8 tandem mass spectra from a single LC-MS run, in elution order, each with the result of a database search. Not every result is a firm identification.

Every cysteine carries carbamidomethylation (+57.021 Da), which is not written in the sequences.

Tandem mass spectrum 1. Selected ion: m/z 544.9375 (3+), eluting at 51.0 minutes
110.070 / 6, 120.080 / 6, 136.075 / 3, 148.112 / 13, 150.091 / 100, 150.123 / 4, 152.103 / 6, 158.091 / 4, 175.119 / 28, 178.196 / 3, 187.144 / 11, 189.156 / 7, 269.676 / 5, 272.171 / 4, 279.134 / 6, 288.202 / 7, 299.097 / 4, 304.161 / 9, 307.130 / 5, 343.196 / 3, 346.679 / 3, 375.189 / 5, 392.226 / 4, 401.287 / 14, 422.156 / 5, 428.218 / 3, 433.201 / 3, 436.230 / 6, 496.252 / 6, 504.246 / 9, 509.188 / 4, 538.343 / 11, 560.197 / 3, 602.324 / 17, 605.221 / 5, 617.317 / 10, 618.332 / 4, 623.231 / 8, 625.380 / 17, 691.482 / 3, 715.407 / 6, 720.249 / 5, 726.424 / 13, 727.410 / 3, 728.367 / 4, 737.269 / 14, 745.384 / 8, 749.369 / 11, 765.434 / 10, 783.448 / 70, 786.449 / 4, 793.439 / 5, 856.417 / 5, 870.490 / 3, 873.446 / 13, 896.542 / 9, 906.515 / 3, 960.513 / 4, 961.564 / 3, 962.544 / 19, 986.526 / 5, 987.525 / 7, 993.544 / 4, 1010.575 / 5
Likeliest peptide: YE[+14.0157]DSNNLGTSHLLR [75%] or anything else [25%]
Ions assigned: y1 (175.119) | y2 (288.202) | y3 (401.287) | y4 (538.343) | y4^2+ (269.676) | y5 (625.380) | y6 (726.424) | y7 (783.448) | y7^2+ (392.226) | y8 (896.542) | y9 (1010.575) | b2 (307.130) | b3 (422.156) | b4 (509.188) | b5 (623.231) | b6 (737.269) | y1-NH3 (158.091) | y7-H2O (765.434) | y9-NH3 (993.544) | b5-H2O (605.221) | b6-NH3 (720.249) | a2 (279.134) | imm. H (110.070) | imm. Y (136.075)

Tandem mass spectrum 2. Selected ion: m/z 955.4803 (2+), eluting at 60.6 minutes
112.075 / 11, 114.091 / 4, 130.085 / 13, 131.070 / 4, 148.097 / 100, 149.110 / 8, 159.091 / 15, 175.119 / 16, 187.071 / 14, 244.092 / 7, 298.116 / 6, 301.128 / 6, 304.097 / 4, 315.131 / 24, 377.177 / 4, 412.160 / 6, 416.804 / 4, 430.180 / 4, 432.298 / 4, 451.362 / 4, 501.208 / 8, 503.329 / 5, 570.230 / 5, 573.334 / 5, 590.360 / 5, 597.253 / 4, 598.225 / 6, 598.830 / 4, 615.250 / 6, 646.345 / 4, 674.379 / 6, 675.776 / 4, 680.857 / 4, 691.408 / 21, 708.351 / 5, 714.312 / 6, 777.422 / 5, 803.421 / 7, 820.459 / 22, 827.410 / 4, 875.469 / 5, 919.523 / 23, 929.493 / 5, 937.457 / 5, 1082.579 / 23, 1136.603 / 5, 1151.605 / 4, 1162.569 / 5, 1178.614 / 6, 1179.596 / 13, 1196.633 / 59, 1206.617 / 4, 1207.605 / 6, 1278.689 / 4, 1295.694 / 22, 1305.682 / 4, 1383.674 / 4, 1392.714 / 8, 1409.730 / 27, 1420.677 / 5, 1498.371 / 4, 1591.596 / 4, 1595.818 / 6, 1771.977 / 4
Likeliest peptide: ADQWNVNYVETSAK[+28.0313]TR [85%] or anything else [15%]
Molecular formula: C83H128N24O28
Protein match: Ras-related protein Ral-A (Rala, P63321)
Protein's organism: Mus musculus
Order not fixed by the main ion series: A1-D2, K14-T15
Ions assigned: y1 (175.119) | y3 (432.298) | y4 (503.329) | y5 (590.360) | y6 (691.408) | y7 (820.459) | y8 (919.523) | y9 (1082.579) | y10 (1196.633) | y11 (1295.694) | y12 (1409.730) | y13 (1595.818) | b2 (187.071) | b3 (315.131) | b4 (501.208) | b5 (615.250) | b6 (714.312) | y5-NH3 (573.334) | y6-NH3 (674.379) | y7-NH3 (803.421) | y10-H2O (1178.614) | y10-NH3 (1179.596) | y12-NH3 (1392.714) | b5-NH3 (598.225) | internal DQ (244.092) | internal WN (301.128) | imm. W (159.091)

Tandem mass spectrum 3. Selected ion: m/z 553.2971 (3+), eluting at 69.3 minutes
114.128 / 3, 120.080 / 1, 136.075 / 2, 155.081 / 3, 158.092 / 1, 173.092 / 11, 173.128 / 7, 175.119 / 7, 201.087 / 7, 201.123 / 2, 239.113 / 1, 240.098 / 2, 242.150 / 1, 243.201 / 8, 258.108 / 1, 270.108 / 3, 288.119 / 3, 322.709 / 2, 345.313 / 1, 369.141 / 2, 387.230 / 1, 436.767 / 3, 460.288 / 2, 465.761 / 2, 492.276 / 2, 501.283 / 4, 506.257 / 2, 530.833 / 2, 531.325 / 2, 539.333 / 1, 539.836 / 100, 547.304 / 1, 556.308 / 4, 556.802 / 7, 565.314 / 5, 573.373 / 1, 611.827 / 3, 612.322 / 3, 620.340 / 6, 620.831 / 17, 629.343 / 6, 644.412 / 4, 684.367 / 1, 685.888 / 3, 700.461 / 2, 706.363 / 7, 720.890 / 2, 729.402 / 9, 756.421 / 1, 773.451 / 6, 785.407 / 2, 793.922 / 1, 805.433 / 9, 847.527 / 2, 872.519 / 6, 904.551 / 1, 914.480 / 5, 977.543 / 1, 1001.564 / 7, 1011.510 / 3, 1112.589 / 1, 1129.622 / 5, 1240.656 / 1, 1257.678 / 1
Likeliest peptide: AESLQQEVEALK[+28.0313]ER [90%]
Molecular formula: C70H120N20O26
Protein match: Dynactin subunit 1 (Dctn1, O08788)
Protein's organism: Mus musculus
Order not fixed by the main ion series: K12-E13
Ions assigned: y1 (175.119) | y3 (460.288) | y4 (573.373) | y5 (644.412) | y5^2+ (322.709) | y6 (773.451) | y6^2+ (387.230) | y7 (872.519) | y7^2+ (436.767) | y8 (1001.564) | y8^2+ (501.283) | y9 (1129.622) | y9^2+ (565.314) | y10 (1257.678) | y10^2+ (629.343) | y11^2+ (685.888) | y12^2+ (729.402) | y13^2+ (793.922) | b2 (201.087) | b3 (288.119) | y1-NH3 (158.092) | y6-NH3 (756.421) | y8-H2O^2+ (492.276) | y9-NH3 (1112.589) | y9-H2O^2+ (556.308) | y9-NH3^2+ (556.802) | y10-NH3 (1240.656) | y10-H2O^2+ (620.340) | y10-NH3^2+ (620.831) | y12-NH3^2+ (720.890) | y13-NH3^2+ (785.407) | b3-H2O (270.108) | a2 (173.092) | internal SL-CO (173.128) | internal SL (201.123) | internal QE-H2O (240.098) | internal LQ (242.150) | internal QE (258.108)

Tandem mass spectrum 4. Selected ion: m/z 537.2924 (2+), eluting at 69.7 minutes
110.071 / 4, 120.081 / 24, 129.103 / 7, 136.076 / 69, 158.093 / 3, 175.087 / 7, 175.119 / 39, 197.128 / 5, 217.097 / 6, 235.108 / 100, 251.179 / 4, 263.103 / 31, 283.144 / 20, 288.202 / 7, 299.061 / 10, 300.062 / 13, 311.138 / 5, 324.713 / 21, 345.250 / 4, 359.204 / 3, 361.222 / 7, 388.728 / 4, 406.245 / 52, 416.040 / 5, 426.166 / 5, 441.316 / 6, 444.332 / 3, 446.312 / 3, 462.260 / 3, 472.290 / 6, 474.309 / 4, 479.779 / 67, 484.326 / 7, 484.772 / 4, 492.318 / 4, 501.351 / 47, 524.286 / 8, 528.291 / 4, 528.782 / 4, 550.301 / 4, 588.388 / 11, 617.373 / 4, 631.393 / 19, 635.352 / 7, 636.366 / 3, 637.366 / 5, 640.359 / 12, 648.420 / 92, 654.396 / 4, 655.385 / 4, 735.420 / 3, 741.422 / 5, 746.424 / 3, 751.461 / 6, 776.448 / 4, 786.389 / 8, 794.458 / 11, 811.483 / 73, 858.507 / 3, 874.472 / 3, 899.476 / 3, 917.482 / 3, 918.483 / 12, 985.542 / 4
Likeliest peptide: DFYFGK[+28.0313]LR [90%]
Molecular formula: C53H76N12O12
Order not fixed by the main ion series: none
Ions assigned: y1 (175.119) | y2 (288.202) | y3 (444.332) | y4 (501.351) | y4^2+ (251.179) | y5 (648.420) | y5^2+ (324.713) | y6 (811.483) | y6^2+ (406.245) | y7^2+ (479.779) | b2 (263.103) | b3 (426.166) | b6 (786.389) | y1-NH3 (158.093) | y4-NH3 (484.326) | y5-NH3 (631.393) | y6-NH3 (794.458) | a2 (235.108) | parent-H2O^2+ (528.291) | parent-NH3^2+ (528.782) | internal FY-CO (283.144) | internal FY (311.138) | internal FGK[+28.0313] (361.222) | internal FGK[+28.0313]L (474.309) | internal YFGK[+28.0313] (524.286) | imm. F (120.081) | imm. Y (136.076)

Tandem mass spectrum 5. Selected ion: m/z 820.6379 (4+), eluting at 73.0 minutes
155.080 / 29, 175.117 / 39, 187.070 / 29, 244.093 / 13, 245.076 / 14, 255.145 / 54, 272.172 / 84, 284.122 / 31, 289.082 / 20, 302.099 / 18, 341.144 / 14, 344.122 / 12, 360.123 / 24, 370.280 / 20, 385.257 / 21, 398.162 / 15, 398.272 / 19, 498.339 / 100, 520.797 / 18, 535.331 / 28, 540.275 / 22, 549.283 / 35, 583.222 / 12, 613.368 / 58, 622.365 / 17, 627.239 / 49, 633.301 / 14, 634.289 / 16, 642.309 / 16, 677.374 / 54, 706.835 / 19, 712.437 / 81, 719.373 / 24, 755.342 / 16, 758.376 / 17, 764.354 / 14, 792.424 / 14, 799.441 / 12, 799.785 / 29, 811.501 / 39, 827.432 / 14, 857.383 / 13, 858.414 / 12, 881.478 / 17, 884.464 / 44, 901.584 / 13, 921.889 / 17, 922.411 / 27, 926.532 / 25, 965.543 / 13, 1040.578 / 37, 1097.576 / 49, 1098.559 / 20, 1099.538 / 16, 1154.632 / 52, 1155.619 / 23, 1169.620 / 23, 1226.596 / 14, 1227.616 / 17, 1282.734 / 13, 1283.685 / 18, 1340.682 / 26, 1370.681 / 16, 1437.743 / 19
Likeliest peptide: GIAK[+28.0313]HSTSATDEGEDGEEPGEGGNDVVDLLPR [80%] or anything else [20%]
Ions assigned: y1 (175.117) | y2 (272.172) | y3 (385.257) | y4 (498.339) | y5 (613.368) | y6 (712.437) | y7 (811.501) | y8 (926.532) | y9 (1040.578) | y9^2+ (520.797) | y11 (1154.632) | y13 (1340.682) | y14 (1437.743) | y14^2+ (719.373) | b4 (398.272) | b5 (535.331) | b6 (622.365) | b9 (881.478) | b11 (1097.576) | b11^2+ (549.283) | b12 (1226.596) | b13^2+ (642.309) | b14^2+ (706.835) | b15^2+ (764.354) | b17^2+ (857.383) | b18^2+ (921.889) | y2-NH3 (255.145) | b8-H2O (792.424) | b11-H2O^2+ (540.275) | b13-H2O^2+ (633.301) | b15-H2O^2+ (755.342) | a4 (370.280) | internal PG (155.080) | internal EG (187.070) | internal GEG (244.093) | internal DE (245.076) | internal EPG (284.122) | internal DEG (302.099) | internal PGEG (341.144) | internal GGND (344.122)

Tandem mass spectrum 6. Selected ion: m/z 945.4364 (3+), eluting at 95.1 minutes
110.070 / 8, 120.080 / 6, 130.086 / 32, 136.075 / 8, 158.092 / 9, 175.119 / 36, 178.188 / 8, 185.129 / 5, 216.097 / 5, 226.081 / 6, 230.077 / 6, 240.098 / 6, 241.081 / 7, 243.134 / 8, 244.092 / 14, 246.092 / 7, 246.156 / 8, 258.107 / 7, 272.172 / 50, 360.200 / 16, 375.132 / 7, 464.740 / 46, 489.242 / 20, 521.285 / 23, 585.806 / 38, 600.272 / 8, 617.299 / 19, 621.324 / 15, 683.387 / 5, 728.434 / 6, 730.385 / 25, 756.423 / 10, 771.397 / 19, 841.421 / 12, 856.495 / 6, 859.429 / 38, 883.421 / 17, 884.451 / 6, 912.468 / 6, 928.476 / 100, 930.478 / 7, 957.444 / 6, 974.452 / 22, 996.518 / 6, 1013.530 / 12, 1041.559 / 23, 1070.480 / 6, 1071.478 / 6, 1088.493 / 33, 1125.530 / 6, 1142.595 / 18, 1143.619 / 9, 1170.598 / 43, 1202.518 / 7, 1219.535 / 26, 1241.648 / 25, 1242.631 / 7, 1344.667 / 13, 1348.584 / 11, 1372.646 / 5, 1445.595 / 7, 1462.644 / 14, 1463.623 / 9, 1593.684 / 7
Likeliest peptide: ELR[+28.0313]ETVGDLEAMNEMNDELQENAR [85%] or anything else [15%]
Molecular formula: C114H188N34O46S2
Protein match: Dynactin subunit 1 (Dctn1, O08788)
Protein's organism: Mus musculus
Order not fixed by the main ion series: E1-L2, R3-V6, G7-D8
Ions assigned: y1 (175.119) | y2 (246.156) | y3 (360.200) | y4 (489.242) | y5 (617.299) | y6 (730.385) | y7 (859.429) | y8 (974.452) | y9 (1088.493) | y10 (1219.535) | y11 (1348.584) | y12 (1462.644) | y13 (1593.684) | b2 (243.134) | b6 (756.423) | b8 (928.476) | b8^2+ (464.740) | b9 (1041.559) | b9^2+ (521.285) | b10 (1170.598) | b10^2+ (585.806) | b11 (1241.648) | b11^2+ (621.324) | y1-NH3 (158.092) | y5-NH3 (600.272) | y7-H2O (841.421) | y9-H2O (1070.480) | y9-NH3 (1071.478) | y10-NH3 (1202.518) | y12-NH3 (1445.595) | a6 (728.434) | internal NE-CO (216.097) | internal NE-H2O (226.081) | internal ND (230.077) | internal QE-H2O (240.098) | internal NE (244.092) | internal MN (246.092) | internal QE (258.107) | internal MNE (375.132)

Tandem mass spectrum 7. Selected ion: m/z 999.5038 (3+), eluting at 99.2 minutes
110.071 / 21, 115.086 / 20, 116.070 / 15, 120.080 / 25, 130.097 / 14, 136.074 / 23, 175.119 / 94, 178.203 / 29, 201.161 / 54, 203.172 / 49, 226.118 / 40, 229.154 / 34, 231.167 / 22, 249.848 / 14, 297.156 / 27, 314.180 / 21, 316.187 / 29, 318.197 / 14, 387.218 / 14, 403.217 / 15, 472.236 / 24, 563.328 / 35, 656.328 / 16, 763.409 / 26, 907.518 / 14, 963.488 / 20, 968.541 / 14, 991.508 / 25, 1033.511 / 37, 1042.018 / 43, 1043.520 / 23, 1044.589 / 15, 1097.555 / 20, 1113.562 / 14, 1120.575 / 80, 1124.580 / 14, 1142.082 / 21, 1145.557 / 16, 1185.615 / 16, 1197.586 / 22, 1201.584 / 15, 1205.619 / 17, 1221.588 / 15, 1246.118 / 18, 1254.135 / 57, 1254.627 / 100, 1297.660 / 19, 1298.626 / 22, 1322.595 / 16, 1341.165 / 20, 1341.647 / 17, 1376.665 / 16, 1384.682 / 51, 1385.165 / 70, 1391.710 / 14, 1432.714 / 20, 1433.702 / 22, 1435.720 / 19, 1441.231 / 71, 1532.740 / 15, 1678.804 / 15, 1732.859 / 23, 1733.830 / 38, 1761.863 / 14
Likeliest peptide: [+28.0313]-SLSSSPQAQPPRPAELSDEEVAELFQR [90%]
Molecular formula: C129H206N36O46
Protein match: GRIP1-associated protein 1 (Gripap1, Q8VD04)
Protein's organism: Mus musculus
Order not fixed by the main ion series: Q7-Q9, P10-R12, P13-E15, L16-D18, E20-V21, A22-E23, L24-Q26
Ions assigned: y1 (175.119) | y4 (563.328) | y6 (763.409) | y8 (991.508) | y9 (1120.575) | y12 (1435.720) | y15 (1732.859) | y18^2+ (1042.018) | y21^2+ (1205.619) | y22^2+ (1254.135) | y23^2+ (1297.660) | y24^2+ (1341.165) | y25^2+ (1384.682) | y26^2+ (1441.231) | b1 (116.070) | b2 (229.154) | b3 (316.187) | b4 (403.217) | y18-NH3^2+ (1033.511) | y19-NH3^2+ (1097.555) | y26-NH3^2+ (1432.714) | b5-H2O (472.236) | a2 (201.161) | internal PQ (226.118) | internal PQA (297.156) | imm. F (120.080) | y22^2+ M+1 (1254.627)

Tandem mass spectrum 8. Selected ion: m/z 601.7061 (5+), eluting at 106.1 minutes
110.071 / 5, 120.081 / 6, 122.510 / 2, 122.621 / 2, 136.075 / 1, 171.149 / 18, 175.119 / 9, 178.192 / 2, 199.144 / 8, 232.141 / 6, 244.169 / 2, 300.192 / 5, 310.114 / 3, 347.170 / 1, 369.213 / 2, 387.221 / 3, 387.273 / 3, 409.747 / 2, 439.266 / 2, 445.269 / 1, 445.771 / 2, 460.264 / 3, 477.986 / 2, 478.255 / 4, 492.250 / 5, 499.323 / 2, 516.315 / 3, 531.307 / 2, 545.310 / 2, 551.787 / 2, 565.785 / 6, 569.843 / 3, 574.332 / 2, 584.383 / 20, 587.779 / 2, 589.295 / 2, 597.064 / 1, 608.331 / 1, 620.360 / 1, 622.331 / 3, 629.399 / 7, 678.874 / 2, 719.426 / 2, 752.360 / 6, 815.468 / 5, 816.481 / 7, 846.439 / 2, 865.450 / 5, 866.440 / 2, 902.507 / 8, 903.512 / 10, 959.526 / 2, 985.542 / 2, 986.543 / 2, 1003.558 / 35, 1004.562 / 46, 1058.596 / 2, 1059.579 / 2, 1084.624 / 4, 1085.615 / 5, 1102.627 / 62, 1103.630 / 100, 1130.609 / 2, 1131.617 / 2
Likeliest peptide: VDDK[+28.0313]VNFHFILFNNVDGHLYELDGR [35%] or anything else [65%]
Ions assigned: y1 (175.119) | y2 (232.141) | y3 (347.170) | y5 (589.295) | y6 (752.360) | y7 (865.450) | y10^2+ (587.779) | b7 (846.439) | b8^2+ (492.250) | b9^2+ (565.785) | b10^2+ (622.331) | b11^2+ (678.874) | b14^2+ (866.440) | imm. H (110.071) | imm. F (120.081) | imm. Y (136.075)

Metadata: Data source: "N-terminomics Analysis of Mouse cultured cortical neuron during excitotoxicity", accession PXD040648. Origin (species): Mus musculus. RIPA lysates, acetone precipitation, reduction/alkylation, light/heavy formaldehyde dimethylation, 1:1 mixing, trypsin digestion, polyglycerol-aldehyde negative selection of N-terminal peptides (TAILS), SDB-RPS desalting, fractionation, LC-MS/MS on LTQ-Orbitrap. The sample: strain: C57BL/6; material: primary cortical neurons (embryonic, 7 days in vitro); medium: neurobasal medium with B27; extract: N-terminal peptide enrichment (TAILS); fraction: fraction 2. The sample was digested using trypsin. The spectra come from LTQ Orbitrap, and fragmentation was by HCD.